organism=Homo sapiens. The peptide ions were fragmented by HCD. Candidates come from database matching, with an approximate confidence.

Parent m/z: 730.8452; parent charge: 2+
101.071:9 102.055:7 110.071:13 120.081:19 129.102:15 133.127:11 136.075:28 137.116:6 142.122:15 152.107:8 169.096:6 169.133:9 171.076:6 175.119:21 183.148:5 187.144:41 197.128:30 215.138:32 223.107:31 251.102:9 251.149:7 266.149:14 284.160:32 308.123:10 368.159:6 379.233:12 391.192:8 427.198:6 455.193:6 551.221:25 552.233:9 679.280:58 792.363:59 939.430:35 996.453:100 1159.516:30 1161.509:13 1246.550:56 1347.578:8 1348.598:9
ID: LTSYGFIQC[Carbamidomethyl]SER
Chance of being right: 99%
Modifications: carbamidomethylation on C9
Formula: C63H97N17O21S
Mass error: -0.5 ppm
Intensity explained: 79%
Cleavages seen: 9 of 11
Protein match: Cold shock domain-containing protein E1 (CSDE1, O75534)
Protein positions: 34-45
Identified fragments:
101.071 9 Q immonium
102.055 7 E immonium
110.071 13 unknown
120.081 19 F immonium
129.102 15 unknown
133.127 11 unknown
136.075 28 Y immonium
137.116 6 unknown
142.122 15 unknown
152.107 8 unknown
169.096 6 unknown
169.133 9 unknown
171.076 6 unknown
175.119 21 y1
183.148 5 unknown
187.144 41 a2
197.128 30 b2-H2O
215.138 32 b2
223.107 31 int SY-CO
251.102 9 int SY
251.149 7 unknown
266.149 14 unknown
284.160 32 b3-H2O
308.123 10 int SYG
368.159 6 int YGF
379.233 12 unknown
391.192 8 y3
427.198 6 unknown
455.193 6 int SYGF
551.221 25 y4
552.233 9 unknown
679.280 58 y5
792.363 59 y6
939.430 35 y7
996.453 100 y8
1159.516 30 y9
1161.509 13 unknown
1246.550 56 y10
1347.578 8 unknown
1348.598 9 unknown